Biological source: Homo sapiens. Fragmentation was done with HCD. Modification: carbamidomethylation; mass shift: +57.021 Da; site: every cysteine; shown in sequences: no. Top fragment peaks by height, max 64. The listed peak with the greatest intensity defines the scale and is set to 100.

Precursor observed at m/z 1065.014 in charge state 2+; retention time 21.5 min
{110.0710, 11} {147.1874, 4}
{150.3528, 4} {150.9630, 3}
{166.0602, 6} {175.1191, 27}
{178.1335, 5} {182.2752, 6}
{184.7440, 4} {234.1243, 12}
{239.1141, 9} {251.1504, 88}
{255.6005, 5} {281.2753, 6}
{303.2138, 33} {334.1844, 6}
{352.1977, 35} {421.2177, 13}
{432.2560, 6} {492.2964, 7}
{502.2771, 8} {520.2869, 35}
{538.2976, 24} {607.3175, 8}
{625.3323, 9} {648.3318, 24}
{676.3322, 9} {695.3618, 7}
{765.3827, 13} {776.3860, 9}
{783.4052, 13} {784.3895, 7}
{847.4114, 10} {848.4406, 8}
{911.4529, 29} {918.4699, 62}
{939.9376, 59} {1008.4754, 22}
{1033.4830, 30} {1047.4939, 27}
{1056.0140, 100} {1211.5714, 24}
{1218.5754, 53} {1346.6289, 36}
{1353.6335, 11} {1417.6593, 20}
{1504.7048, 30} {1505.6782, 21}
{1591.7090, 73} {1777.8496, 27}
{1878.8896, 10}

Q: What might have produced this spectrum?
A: {"LHTSVSSAQGQDAAQSEEKR": "very high, 99%"}

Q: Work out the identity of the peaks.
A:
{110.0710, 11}[imm(H)] {147.1874, 4}[?]
{150.3528, 4}[?] {150.9630, 3}[?]
{166.0602, 6}[?] {175.1191, 27}[y1]
{178.1335, 5}[?] {182.2752, 6}[?]
{184.7440, 4}[?] {234.1243, 12}[?]
{239.1141, 9}[HT internal] {251.1504, 88}[b2]
{255.6005, 5}[?] {281.2753, 6}[?]
{303.2138, 33}[y2] {334.1844, 6}[b3-18]
{352.1977, 35}[b3] {421.2177, 13}[b4-18]
{432.2560, 6}[y3] {492.2964, 7}[?]
{502.2771, 8}[?] {520.2869, 35}[b5-18]
{538.2976, 24}[b5] {607.3175, 8}[b6-18]
{625.3323, 9}[b6] {648.3318, 24}[y5]
{676.3322, 9}[?] {695.3618, 7}[?]
{765.3827, 13}[b8-18] {776.3860, 9}[y6]
{783.4052, 13}[b8] {784.3895, 7}[?]
{847.4114, 10}[y7] {848.4406, 8}[?]
{911.4529, 29}[b9] {918.4699, 62}[y8]
{939.9376, 59}[y18^2+] {1008.4754, 22}[y19^2+]
{1033.4830, 30}[y9] {1047.4939, 27}[?]
{1056.0140, 100}[precursor-18^2+] {1211.5714, 24}[b12]
{1218.5754, 53}[y11] {1346.6289, 36}[y12]
{1353.6335, 11}[b14] {1417.6593, 20}[y13]
{1504.7048, 30}[y14] {1505.6782, 21}[?]
{1591.7090, 73}[y15] {1777.8496, 27}[y17]
{1878.8896, 10}[y18]